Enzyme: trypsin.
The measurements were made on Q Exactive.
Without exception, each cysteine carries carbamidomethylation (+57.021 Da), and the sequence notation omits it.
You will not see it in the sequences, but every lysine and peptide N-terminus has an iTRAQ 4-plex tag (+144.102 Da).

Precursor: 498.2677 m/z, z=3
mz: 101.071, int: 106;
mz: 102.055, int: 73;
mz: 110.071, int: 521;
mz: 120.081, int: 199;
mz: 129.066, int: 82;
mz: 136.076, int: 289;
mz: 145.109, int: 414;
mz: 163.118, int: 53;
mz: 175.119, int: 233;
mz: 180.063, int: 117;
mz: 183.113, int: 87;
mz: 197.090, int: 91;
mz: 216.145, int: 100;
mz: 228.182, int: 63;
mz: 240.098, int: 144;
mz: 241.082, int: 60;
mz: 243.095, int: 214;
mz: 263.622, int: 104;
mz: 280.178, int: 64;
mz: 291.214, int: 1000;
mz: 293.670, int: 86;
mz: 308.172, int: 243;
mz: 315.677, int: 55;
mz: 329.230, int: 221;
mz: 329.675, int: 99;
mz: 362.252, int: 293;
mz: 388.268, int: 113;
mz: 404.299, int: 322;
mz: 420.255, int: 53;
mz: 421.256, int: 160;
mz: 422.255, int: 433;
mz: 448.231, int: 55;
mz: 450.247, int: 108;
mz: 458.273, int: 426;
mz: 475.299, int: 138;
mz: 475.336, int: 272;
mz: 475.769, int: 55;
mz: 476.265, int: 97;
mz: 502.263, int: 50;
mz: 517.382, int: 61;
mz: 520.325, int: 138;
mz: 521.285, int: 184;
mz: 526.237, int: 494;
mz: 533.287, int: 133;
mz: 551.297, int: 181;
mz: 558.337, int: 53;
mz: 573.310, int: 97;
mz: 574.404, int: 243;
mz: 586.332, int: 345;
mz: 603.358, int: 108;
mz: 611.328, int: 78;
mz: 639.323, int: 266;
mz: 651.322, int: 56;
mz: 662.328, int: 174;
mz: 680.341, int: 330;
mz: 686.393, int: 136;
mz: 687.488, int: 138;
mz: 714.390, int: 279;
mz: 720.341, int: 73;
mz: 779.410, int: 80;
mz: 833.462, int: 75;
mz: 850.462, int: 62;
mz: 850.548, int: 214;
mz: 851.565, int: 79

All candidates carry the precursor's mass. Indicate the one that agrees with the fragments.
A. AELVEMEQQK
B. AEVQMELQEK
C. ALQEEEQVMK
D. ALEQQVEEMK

D - ALEQQVEEMK. Totals of matched b and y ions: 5 for A, 4 for B, 6 for C and 11 for D.

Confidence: near certain
Annotated peaks: imm(Q) at 101.07, imm(E) at 102.06, intact tag at 145.11, b1 at 216.15, y1 at 291.21, b2 at 329.23, y2 at 422.26, b3 at 458.27, y3-H2O at 533.29, y3 at 551.30, a4 at 558.34, b4 at 586.33, y9(2+) at 639.32, y4-H2O at 662.33, y4 at 680.34, a5 at 686.39, b5 at 714.39, y5 at 779.41